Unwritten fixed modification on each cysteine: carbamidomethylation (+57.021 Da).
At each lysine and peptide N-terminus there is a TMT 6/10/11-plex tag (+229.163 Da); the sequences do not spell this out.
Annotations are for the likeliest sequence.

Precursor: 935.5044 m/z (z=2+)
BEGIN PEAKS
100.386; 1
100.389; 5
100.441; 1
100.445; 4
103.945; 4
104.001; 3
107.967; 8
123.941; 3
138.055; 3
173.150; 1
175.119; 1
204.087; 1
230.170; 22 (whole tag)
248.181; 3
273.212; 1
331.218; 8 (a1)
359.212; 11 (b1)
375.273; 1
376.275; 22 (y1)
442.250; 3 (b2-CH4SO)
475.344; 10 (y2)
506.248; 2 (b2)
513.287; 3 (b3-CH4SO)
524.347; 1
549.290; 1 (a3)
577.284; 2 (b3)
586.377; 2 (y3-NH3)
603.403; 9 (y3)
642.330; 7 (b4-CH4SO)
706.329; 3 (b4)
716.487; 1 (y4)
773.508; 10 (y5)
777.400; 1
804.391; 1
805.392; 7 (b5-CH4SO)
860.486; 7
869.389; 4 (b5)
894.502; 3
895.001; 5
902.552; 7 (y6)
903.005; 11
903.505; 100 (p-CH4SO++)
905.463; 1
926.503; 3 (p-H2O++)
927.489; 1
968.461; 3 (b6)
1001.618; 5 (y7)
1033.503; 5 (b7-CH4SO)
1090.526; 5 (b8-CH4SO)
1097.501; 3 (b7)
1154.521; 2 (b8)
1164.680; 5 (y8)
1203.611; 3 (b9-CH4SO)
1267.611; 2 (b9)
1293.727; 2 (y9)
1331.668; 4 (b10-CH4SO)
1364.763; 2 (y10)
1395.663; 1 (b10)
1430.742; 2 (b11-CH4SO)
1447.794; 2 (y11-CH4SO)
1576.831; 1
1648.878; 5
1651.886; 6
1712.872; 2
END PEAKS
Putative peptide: EM(ox)AEYVEGIQVK
Estimated probability: 99%
Alternatives: none found
Molecular formula: C77[13C]8H138N16[15N]2O26S
Bond coverage: 11 of 11
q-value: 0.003
Observed mass: 1868.994 Da

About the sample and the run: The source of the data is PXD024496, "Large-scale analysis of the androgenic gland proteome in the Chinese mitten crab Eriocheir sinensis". The biological source of the sample is Eriocheir sinensis. Sample details: material: androgenic gland. Proteolysis: trypsin. Spectra were recorded on Q Exactive HF using HCD fragmentation.